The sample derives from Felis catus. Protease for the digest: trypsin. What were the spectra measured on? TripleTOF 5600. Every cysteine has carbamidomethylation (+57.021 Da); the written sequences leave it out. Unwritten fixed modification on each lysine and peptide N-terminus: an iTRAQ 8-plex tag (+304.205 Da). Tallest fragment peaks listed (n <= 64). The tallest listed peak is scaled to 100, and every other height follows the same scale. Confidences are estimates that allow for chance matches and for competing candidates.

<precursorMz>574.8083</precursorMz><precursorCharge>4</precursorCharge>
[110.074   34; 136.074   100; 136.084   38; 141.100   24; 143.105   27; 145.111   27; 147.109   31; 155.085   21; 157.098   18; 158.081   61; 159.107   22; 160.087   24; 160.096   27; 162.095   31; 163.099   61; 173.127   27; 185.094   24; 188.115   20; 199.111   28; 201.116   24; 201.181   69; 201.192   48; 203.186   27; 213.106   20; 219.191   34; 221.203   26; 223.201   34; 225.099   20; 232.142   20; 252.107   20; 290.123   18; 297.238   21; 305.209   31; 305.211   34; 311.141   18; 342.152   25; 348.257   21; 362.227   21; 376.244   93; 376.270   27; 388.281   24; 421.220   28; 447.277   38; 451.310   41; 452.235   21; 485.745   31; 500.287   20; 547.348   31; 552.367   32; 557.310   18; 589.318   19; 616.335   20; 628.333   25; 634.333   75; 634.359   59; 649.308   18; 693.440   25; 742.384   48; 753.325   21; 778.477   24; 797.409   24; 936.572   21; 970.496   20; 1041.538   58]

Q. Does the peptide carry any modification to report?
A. None.

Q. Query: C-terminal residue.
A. The residue is lysine (K).

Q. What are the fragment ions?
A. 136.074 immonium Y, 1041.538 b7, 742.384 b4, 451.310 y1, 110.074 immonium H, 305.211 whole tag, 485.745 b6(2+), 421.220 b5(2+), 628.333 b3, 693.440 y3, 362.227 b1, 970.496 b6

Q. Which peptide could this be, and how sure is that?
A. GHENVEAAQAEYIEK (99%)

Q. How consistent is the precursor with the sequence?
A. From the calculated m/z, 574.8062, an error of +3.7 ppm follows.